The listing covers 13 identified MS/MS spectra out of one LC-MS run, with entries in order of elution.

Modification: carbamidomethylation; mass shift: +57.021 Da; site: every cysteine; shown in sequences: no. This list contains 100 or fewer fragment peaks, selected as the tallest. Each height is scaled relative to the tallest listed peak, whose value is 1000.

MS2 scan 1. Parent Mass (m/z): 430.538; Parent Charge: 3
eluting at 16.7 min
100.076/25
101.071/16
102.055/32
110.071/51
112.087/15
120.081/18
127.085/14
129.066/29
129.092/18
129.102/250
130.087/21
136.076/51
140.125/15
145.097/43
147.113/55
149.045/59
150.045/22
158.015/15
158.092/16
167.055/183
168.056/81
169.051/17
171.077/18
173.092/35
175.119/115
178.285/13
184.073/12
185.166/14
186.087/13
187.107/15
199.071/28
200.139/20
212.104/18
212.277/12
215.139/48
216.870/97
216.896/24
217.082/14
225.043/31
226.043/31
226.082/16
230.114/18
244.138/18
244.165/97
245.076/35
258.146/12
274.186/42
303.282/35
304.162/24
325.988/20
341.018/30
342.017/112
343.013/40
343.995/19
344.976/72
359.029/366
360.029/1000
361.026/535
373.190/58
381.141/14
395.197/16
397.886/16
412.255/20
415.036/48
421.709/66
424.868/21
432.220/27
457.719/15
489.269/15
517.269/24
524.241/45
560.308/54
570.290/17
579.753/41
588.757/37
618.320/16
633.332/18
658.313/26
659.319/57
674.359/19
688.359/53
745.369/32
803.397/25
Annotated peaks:
101.071 → imm. Q
102.055 → imm. E
112.087 → imm. R-NH3
158.092 → y1-NH3
175.119 → y1
215.139 → a2
304.162 → y2
424.868 → prec-NH3³⁺
432.220 → y3
457.719 → y7-H2O²⁺
524.241 → y8²⁺
560.308 → y4
579.753 → y9-H2O²⁺
588.757 → y9²⁺
803.397 → y6
Suggested sequence: LEDENEKQER (90%)

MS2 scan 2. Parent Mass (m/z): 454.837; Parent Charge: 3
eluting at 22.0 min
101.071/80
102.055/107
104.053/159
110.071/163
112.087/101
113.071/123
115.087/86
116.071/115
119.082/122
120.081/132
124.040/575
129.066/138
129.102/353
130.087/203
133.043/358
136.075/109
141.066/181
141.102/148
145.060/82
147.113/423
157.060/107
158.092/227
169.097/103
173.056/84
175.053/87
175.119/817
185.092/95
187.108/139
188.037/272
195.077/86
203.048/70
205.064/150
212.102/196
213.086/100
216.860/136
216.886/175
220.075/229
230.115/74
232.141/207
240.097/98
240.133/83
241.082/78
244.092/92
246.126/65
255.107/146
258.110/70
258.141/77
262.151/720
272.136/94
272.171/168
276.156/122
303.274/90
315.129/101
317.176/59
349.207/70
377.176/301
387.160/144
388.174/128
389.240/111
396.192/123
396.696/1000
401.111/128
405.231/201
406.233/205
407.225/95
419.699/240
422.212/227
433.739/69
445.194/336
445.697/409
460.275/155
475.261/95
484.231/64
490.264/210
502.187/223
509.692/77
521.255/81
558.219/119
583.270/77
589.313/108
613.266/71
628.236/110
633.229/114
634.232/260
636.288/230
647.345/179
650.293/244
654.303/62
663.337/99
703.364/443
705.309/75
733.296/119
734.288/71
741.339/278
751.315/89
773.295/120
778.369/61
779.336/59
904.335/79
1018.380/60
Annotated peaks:
102.055 → imm. E
104.053 → imm. M
110.071 → imm. H
112.087 → imm. R-NH3
133.043 → a1
158.092 → y1-NH3
175.119 → y1
220.075 → a2
232.141 → y2
387.160 → y6²⁺
484.231 → y4
509.692 → y8²⁺
558.219 → y9²⁺
613.266 → y5
773.295 → y6
904.335 → y7
1018.380 → y8
Suggested sequence: CSPNMCEHDGR (99%)
Probably mixed in: GM(ox)NEALEK (2+), giving y1 147.113, b2 205.064, y2 276.156, y3 389.240, y4 460.275, y5 589.313, y6 703.364

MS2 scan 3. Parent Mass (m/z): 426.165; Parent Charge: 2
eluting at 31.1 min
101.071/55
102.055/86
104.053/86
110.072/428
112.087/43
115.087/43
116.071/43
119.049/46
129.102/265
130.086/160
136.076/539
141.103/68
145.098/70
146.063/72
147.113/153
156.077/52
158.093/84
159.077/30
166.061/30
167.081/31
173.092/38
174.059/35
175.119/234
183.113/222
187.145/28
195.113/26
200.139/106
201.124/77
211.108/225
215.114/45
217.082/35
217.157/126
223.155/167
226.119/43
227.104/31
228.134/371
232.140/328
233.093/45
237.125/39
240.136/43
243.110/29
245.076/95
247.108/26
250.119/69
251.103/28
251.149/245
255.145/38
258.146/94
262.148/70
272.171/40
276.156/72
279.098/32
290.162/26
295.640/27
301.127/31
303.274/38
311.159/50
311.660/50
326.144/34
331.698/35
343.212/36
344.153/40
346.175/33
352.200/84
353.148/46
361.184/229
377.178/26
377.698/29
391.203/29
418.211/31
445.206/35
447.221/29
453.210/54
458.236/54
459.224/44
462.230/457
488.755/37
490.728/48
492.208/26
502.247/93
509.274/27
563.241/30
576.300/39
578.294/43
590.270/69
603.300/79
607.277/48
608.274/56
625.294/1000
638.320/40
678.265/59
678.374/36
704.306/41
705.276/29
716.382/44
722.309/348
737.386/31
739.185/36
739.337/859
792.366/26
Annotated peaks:
104.053 → imm. M
112.087 → imm. R-NH3
146.063 → a1
158.093 → y1-NH3
174.059 → b1
175.119 → y1
262.148 → y2
377.178 → y3
492.208 → y4
563.241 → y5
678.265 → y6
Suggested sequence: (ac)-MDADDSR (90%)
Probably mixed in: INYTEGR (2+), giving b2 228.134, y2 232.140, y3 361.184, y4 462.230, y5 625.294, y6 739.337

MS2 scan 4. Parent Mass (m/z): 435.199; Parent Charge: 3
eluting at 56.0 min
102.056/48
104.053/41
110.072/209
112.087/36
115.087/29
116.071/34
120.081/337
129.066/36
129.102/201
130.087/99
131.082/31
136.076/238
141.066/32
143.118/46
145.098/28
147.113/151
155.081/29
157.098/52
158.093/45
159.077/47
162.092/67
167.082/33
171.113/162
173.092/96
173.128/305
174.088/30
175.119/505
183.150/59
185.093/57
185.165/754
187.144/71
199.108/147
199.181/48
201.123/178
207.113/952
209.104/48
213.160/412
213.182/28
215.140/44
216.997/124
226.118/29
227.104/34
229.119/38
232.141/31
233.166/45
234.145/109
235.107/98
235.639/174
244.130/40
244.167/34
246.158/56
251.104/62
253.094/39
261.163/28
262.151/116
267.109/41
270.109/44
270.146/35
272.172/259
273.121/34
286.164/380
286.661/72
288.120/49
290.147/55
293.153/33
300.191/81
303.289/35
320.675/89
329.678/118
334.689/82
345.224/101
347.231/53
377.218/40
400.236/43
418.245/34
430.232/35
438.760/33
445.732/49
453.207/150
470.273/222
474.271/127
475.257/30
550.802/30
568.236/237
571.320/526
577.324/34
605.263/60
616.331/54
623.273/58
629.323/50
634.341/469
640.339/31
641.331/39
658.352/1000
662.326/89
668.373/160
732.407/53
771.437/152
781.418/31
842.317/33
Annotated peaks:
102.056 → imm. E
112.087 → imm. R-NH3
136.076 → imm. Y
158.093 → y1-NH3
175.119 → y1
226.118 → b2-H2O
227.104 → b2-NH3
244.130 → b2
273.121 → y2-NH3
290.147 → y2
453.207 → y3
568.236 → y4
605.263 → b5-H2O
623.273 → b5
Suggested sequence: KDYESLDYDR (90%)
Probably mixed in: VLSPEAVR (2+), giving b2 213.160, b3 300.191, y3 345.224, y4 474.271, y5 571.320, y6 658.352, y7 771.437

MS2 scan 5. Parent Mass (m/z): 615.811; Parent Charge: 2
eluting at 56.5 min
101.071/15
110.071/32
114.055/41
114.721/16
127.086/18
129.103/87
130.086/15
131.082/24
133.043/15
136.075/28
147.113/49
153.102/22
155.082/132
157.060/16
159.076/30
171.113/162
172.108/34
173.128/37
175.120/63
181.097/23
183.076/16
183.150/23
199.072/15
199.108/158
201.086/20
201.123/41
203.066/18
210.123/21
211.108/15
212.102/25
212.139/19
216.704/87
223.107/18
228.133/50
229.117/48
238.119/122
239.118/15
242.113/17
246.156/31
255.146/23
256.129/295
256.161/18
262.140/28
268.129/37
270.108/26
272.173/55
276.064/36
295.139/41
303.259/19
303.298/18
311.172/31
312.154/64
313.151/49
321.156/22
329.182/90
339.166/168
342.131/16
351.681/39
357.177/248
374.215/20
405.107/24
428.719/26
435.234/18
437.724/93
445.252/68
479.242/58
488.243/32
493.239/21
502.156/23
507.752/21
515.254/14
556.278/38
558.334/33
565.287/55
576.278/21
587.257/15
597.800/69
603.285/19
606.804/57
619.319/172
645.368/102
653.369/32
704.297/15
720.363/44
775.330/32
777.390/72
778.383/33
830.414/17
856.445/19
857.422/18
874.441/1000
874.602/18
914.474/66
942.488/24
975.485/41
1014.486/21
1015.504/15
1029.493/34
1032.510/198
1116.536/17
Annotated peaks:
127.086 → PG-CO internal
131.082 → GT-CO internal
136.075 → imm. Y
155.082 → PG internal
159.076 → GT internal
171.113 → a2
175.120 → y1
181.097 → b2-H2O
199.108 → b2
228.133 → a3
238.119 → b3-H2O
255.146 → y2-NH3
256.129 → b3
272.173 → y2
313.151 → GTPG internal
329.182 → a4
339.166 → b4-H2O
351.681 → y6-H2O²⁺
357.177 → b4
428.719 → y8-H2O²⁺
435.234 → y3
437.724 → y8²⁺
479.242 → y9-H2O²⁺
488.243 → y9²⁺
493.239 → b6-H2O
507.752 → y10-H2O²⁺
556.278 → y11-H2O²⁺
565.287 → y11²⁺
606.804 → prec-H2O²⁺
619.319 → y5
720.363 → y6
777.390 → y7
857.422 → y8-NH3
874.441 → y8
975.485 → y9
1032.510 → y10
Suggested sequence: TPGTPGTPSYPR (99%)

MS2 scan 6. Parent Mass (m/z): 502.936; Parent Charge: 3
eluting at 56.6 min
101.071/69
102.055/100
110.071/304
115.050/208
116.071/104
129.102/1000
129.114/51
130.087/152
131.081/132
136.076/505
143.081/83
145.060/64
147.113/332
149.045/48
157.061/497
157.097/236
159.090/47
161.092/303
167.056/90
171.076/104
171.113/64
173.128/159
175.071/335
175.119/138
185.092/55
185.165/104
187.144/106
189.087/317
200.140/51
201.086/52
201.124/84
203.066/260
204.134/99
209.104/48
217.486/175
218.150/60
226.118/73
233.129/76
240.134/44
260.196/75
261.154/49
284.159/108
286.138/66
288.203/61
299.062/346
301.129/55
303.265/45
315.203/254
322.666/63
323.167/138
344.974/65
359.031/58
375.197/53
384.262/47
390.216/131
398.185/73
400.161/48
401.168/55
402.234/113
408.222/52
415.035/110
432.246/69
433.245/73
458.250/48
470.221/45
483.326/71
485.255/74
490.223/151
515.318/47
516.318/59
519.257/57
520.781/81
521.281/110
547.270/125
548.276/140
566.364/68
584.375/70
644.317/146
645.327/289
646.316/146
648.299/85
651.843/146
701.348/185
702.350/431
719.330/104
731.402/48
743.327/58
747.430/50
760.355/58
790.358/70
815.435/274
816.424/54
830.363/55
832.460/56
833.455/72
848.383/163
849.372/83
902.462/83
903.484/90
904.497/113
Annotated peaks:
129.102 → y1-H2O
130.087 → y1-NH3
131.081 → y2²⁺
136.076 → imm. Y
147.113 → y1
261.154 → y2
375.197 → y3
384.262 → b4
483.326 → b5
490.223 → y4
566.364 → b6-H2O
584.375 → b6
646.316 → y6
743.327 → y7-NH3
747.430 → b7
760.355 → y7
Suggested sequence: KLAAVTYNGVDNNK (99%)
Probably mixed in: GVEAEEWGK (2+), giving b2 157.097, y2 204.134, b3 286.138, y4 519.257, y5 648.299, y6 719.330

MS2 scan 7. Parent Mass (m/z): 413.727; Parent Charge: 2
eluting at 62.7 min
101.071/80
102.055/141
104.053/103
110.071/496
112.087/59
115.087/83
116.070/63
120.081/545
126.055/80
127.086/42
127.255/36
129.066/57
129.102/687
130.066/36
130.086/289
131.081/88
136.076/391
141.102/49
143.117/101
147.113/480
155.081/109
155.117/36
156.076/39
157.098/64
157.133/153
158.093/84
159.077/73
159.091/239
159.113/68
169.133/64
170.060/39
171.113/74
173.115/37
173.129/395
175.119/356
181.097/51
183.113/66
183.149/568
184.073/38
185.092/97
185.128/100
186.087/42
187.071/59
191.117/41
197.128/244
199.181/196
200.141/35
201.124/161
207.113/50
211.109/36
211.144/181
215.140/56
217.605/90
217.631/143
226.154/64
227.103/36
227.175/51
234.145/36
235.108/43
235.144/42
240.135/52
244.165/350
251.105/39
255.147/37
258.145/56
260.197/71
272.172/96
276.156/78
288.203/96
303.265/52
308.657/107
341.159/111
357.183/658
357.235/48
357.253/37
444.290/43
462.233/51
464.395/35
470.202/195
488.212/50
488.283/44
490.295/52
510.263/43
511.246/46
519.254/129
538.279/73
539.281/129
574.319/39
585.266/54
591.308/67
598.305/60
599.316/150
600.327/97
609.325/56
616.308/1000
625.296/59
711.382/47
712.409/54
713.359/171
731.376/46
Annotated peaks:
102.055 → imm. E
129.102 → y1-H2O
130.086 → y1-NH3
147.113 → y1
159.091 → imm. W
183.149 → a2
211.144 → b2
258.145 → y2-H2O
276.156 → y2
308.657 → y5²⁺
341.159 → PGW internal
357.183 → y6²⁺
462.233 → y3
470.202 → PGWE internal
519.254 → y4
616.308 → y5
713.359 → y6
Suggested sequence: LPPGWEK (99%)

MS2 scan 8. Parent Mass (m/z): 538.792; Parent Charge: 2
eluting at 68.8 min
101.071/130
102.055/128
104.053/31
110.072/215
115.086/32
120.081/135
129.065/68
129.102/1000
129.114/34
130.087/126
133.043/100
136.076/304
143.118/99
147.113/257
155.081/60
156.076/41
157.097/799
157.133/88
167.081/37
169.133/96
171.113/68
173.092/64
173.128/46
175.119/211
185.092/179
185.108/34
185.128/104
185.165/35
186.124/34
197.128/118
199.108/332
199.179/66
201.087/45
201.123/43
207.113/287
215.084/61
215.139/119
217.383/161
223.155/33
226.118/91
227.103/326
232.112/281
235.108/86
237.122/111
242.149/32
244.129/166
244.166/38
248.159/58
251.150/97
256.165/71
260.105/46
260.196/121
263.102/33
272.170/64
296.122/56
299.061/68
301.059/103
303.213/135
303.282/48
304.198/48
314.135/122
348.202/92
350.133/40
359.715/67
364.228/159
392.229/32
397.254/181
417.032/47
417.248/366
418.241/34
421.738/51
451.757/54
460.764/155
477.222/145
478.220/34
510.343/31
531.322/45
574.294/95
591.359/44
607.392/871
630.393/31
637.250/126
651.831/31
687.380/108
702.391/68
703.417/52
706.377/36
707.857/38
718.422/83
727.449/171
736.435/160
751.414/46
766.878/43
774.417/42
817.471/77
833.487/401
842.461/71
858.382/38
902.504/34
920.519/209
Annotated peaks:
120.081 → imm. F
129.114 → imm. R
175.119 → y1
207.113 → a2
235.108 → b2
303.213 → y2
350.133 → b3
364.228 → y6²⁺
418.241 → y3
421.738 → y7²⁺
531.322 → y4
630.393 → y5
727.449 → y6
842.461 → y7
Suggested sequence: SFDPVLDKR (90%)
Probably mixed in: GVSPEPIHLK (2+), giving y1 147.113, b2 157.097, b3 244.129, y2 260.196, y3 397.254, y4 510.343, y5 607.392, y6 736.435, y7 833.487, y8 920.519

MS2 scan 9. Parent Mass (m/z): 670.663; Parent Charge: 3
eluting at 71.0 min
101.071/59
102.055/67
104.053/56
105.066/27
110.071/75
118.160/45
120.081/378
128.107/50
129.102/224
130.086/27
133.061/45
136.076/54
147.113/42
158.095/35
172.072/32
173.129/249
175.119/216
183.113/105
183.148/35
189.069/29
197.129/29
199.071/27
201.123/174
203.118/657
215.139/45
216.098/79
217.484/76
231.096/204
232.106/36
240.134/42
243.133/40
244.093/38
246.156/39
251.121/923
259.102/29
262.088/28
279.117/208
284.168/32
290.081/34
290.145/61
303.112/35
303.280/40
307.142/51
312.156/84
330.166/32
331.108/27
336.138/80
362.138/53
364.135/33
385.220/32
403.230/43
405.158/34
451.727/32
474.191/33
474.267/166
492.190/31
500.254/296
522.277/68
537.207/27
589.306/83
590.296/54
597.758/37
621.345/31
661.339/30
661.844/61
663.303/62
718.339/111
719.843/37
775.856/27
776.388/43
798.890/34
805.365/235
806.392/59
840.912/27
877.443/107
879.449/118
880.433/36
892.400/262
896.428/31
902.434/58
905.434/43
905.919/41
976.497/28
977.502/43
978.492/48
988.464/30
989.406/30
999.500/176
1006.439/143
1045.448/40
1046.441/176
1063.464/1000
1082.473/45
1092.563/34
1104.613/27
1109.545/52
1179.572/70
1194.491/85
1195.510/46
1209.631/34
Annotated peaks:
101.071 → imm. Q
102.055 → imm. E
110.071 → imm. H
129.102 → y1-H2O
130.086 → y1-NH3
147.113 → y1
173.129 → a2
183.113 → b2-H2O
201.123 → b2
284.168 → y2
312.156 → b3-H2O
330.166 → b3
385.220 → y3
522.277 → y4
590.296 → y11²⁺
621.345 → y5
719.843 → y13²⁺
775.856 → y14-NH3²⁺
840.912 → y15²⁺
896.428 → y16-H2O²⁺
905.434 → y16²⁺
1092.563 → y10
1179.572 → y11
Suggested sequence: VTELECVSSQANAVHTHK (90%)
Probably mixed in: FMGNSSEDALDR (2+), giving y1 175.119, b2 279.117, y2 290.145, b3 336.138, y3 403.230, y4 474.267, y6 718.339, y7 805.365, y8 892.400, y9 1006.439, y10 1063.464

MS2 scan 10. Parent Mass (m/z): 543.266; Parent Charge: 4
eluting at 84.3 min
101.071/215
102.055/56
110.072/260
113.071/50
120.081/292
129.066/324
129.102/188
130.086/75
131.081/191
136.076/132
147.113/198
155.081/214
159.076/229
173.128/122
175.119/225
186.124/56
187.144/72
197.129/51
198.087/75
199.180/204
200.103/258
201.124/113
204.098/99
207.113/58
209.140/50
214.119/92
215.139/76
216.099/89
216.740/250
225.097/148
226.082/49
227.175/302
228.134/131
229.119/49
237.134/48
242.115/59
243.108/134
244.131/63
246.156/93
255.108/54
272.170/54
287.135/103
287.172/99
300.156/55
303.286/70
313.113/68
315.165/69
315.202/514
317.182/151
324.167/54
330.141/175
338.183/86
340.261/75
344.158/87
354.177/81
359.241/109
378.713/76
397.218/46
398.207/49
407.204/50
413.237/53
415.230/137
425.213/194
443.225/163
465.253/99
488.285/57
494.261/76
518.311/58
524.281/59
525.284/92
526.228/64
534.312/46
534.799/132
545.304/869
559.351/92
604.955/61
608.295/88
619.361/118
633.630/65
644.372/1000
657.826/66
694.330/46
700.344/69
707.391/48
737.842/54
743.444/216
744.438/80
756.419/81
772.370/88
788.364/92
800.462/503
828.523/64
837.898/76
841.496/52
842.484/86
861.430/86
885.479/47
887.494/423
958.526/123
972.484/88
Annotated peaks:
101.071 → imm. Q
102.055 → imm. E
110.072 → imm. H
131.081 → a2
159.076 → b2
175.119 → y1
378.713 → y6²⁺
518.311 → y4
608.295 → y10²⁺
619.361 → y5
633.630 → y16³⁺
657.826 → y11²⁺
700.344 → y18³⁺
737.842 → y12²⁺
756.419 → y6
788.364 → y13²⁺
837.898 → y14²⁺
972.484 → y8
Suggested sequence: ASISHVTCVDQSEHTMVLR (90%)
Probably mixed in: GAASGVVGELAR (2+), giving b2 129.066, b3 200.103, y2 246.156, b4 287.135, b5 344.158, y3 359.241, b6 443.225, y4 488.285, y5 545.304, y6 644.372, y7 743.444, y8 800.462, y9 887.494, y10 958.526

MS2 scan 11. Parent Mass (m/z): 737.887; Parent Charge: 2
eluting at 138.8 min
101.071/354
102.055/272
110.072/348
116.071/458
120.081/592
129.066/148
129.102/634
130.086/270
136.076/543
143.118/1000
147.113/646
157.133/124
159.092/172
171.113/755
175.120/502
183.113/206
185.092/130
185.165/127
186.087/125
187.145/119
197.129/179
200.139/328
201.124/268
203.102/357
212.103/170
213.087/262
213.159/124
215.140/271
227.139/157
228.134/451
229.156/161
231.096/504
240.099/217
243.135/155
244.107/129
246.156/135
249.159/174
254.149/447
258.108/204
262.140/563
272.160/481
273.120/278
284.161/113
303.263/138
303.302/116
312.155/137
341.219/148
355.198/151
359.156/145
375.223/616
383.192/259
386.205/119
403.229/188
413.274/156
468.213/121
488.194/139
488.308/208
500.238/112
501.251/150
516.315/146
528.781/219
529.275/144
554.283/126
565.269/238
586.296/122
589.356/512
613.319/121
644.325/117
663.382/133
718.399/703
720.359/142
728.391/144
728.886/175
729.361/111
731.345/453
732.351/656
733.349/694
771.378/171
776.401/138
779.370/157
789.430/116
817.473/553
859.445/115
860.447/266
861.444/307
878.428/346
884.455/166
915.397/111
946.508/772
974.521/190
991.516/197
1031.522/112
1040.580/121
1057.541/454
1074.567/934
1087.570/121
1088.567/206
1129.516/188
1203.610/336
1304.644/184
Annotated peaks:
101.071 → imm. Q
102.055 → imm. E
129.102 → y1-H2O
130.086 → y1-NH3
143.118 → a2
147.113 → y1
171.113 → b2
254.149 → b3-H2O
262.140 → y2
272.160 → b3
359.156 → TEQ internal
375.223 → y3
383.192 → b4-H2O
488.308 → y4
528.781 → y9-H2O²⁺
529.275 → y9-NH3²⁺
589.356 → y5
644.325 → y11-NH3²⁺
718.399 → y6
728.886 → prec-H2O²⁺
817.473 → y7
946.508 → y8
1057.541 → y9-NH3
1074.567 → y9
1203.610 → y10
Suggested sequence: GLTEQEVETILDK (99%)
Probably mixed in: LGEHNIDVLEGNEQFINAAK (3+), giving y4 403.229, y5 516.315, y6 663.382, b7 779.370, b9 991.516

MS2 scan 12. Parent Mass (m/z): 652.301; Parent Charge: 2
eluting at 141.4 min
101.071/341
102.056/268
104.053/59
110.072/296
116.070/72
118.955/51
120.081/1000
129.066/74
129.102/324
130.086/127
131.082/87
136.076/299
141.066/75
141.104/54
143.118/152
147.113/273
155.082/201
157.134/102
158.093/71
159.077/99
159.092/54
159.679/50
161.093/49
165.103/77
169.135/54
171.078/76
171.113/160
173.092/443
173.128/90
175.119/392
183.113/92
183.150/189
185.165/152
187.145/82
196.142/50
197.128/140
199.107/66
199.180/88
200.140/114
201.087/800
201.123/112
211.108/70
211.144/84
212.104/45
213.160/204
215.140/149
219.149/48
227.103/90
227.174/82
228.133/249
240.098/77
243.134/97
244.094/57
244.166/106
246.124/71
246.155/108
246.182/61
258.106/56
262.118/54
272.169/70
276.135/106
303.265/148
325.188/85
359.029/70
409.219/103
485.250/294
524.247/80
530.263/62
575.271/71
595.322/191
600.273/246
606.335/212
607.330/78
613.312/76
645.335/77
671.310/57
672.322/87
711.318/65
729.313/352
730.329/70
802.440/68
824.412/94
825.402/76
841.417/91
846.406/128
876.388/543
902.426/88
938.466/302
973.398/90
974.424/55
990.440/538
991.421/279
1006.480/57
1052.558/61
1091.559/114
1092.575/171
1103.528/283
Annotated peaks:
102.056 → imm. E
120.081 → imm. F
136.076 → imm. Y
158.093 → y1-NH3
173.092 → a2
175.119 → y1
201.087 → b2
485.250 → y3
600.273 → y4
711.318 → y5-H2O
729.313 → y5
876.388 → y6
973.398 → y7-NH3
990.440 → y7
1103.528 → y8
Suggested sequence: AELNFEDFYR (99%)

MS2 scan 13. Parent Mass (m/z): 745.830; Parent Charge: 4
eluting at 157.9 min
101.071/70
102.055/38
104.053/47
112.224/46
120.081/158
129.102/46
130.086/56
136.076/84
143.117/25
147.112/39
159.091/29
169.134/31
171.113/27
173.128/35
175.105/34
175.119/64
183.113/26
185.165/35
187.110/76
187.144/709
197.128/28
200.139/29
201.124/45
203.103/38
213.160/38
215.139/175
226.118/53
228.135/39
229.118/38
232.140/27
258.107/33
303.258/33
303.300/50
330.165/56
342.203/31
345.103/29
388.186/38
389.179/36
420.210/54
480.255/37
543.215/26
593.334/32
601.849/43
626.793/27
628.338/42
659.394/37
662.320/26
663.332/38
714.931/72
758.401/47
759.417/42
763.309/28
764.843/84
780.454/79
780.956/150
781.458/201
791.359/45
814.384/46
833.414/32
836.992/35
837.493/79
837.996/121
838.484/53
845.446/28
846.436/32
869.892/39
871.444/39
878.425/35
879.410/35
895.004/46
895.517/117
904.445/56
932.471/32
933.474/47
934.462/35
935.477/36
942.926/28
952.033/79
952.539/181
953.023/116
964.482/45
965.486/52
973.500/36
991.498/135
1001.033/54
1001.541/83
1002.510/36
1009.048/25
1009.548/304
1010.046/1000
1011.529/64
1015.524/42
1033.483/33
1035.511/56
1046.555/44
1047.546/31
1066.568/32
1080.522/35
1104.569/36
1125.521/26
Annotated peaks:
101.071 → imm. Q
102.055 → imm. E
104.053 → imm. M
120.081 → imm. F
136.076 → imm. Y
175.105 → a2
175.119 → y1
203.103 → b2
626.793 → y9²⁺
764.843 → y11²⁺
814.384 → y12²⁺
869.892 → y13-NH3²⁺
878.425 → y13²⁺
942.926 → y14²⁺
964.482 → y7
965.486 → y7 M+1
Suggested sequence: TTPQYMENMEQVFEQCQQFEEKR (90%)

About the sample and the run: The sample is from Homo sapiens. Non-targeted proteomics of post-mortem brain tissue from Parkinson's disease patients with a GBA1 mutation, idiopathic Parkinson's disease patients and matched controls. The study asks how protein levels and pathways differ between these groups across five brain regions. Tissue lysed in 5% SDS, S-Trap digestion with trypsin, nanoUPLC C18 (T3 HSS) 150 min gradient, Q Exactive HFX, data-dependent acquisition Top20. Conditions of this sample: material: brain tissue; clinical group: control. The protease used was trypsin. MS2 fragmentation method: HCD.